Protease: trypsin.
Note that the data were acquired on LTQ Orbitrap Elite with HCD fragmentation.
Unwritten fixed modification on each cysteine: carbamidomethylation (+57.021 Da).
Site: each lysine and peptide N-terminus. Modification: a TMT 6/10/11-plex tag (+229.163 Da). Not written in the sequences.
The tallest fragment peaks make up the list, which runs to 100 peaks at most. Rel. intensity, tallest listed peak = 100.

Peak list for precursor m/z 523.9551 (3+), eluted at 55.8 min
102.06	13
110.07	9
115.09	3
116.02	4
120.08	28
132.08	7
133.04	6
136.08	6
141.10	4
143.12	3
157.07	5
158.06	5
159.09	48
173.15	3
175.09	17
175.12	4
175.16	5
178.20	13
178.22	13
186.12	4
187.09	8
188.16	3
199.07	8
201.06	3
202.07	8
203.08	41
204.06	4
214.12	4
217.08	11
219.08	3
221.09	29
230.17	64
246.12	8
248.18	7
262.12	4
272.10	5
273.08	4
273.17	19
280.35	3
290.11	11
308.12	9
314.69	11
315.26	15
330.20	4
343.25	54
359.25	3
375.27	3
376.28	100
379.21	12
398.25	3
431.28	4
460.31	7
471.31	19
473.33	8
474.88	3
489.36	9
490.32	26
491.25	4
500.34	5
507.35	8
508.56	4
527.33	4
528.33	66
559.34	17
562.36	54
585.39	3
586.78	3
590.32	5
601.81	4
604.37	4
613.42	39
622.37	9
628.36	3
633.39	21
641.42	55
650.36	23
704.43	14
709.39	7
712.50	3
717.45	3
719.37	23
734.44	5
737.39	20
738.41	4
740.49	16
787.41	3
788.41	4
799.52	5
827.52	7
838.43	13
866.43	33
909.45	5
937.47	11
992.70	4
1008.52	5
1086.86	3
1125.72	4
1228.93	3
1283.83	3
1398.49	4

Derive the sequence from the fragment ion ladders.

Given a precursor m/z of 523.9551 and a charge of 3+, the neutral mass equals 1568.843 Da.

y-ion series, C-terminus onward, starting at 19.018 (water plus a proton):
y1 376.28: +357.26 = K(+229.16)
y2 562.36: +186.08 = W
y3 633.39: +71.03 = A
y4 704.43: +71.04 = A
End of the y ladder to MH+: 865.42 = a gap of unknown composition

b ladder as read from the N-terminus, with a proton (1.007) as the base:
b1 343.25: +342.24 = L/I with the terminal +229.16
b2 490.32: +147.07 = F
b3 650.36: +160.04 = C(+57.02)
b4 737.39: +87.03 = S
b5 866.43: +129.04 = E
b6 937.47: +71.04 = A
Delta (MH+ - H2O - last b): 614.37 = a gap of unknown composition

The matching peptide is IFCSEAAWK; 1568.843 Da is its calculated mass. Note that the steps do not separate L from I.

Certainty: firm
Ions assigned: 102.06 immonium E | 120.08 immonium F | 133.04 immonium C(cam) | 159.09 immonium W | 230.17 intact tag | 273.17 y(2)-NH3++ | 315.26 a(1) | 343.25 b(1) | 359.25 y(1)-NH3 | 376.28 y(1) | 490.32 b(2) | 562.36 y(2) | 622.37 a(3) | 633.39 y(3) | 650.36 b(3) | 704.43 y(4) | 709.39 a(4) | 719.37 b(4)-H2O | 737.39 b(4) | 838.43 a(5) | 866.43 b(5) | 937.47 b(6)